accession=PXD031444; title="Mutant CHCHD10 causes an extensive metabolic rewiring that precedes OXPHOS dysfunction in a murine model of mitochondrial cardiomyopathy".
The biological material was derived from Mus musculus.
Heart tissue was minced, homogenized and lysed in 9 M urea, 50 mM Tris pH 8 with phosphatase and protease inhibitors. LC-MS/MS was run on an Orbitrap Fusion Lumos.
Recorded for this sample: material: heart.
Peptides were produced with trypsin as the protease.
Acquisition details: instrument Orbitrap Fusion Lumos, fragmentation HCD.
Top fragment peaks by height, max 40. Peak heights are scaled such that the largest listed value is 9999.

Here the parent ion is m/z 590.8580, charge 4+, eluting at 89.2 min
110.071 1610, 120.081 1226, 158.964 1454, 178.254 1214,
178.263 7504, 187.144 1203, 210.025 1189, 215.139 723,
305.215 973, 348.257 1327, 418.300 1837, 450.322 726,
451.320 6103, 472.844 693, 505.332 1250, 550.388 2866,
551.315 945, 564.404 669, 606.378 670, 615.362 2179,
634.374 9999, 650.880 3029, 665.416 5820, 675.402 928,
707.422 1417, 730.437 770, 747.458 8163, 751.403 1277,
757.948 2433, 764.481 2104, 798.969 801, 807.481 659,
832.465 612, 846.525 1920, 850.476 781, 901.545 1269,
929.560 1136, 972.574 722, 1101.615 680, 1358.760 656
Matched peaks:
ion	m/z
y1	451.320
y2	550.388
y3	665.416
y4	764.481
y5	901.545
y6	972.574
y7	1101.615
y7^2	551.315
b11^2	730.437
b12^2	798.969
y4-17	747.458
Imm-H	110.071
whole tag	305.215
Leading candidate: LSEIVTLAK(+304.21)EAHVDVK(+304.21)
Chance of being right: 90%
Formula: C94[13C]14H184N22[15N]4O31
Error: +2.4 ppm
Intensity explained: 40%
Bond coverage: 7 of 15
From protein: Succinate--CoA ligase [ADP-forming] subunit beta, mitochondrial (Sucla2, Q9Z2I9)
Position in protein: 443-458
Taxon: Mus musculus
Measured neutral mass: 2359.403 Da
Order taken from the database: L1-K9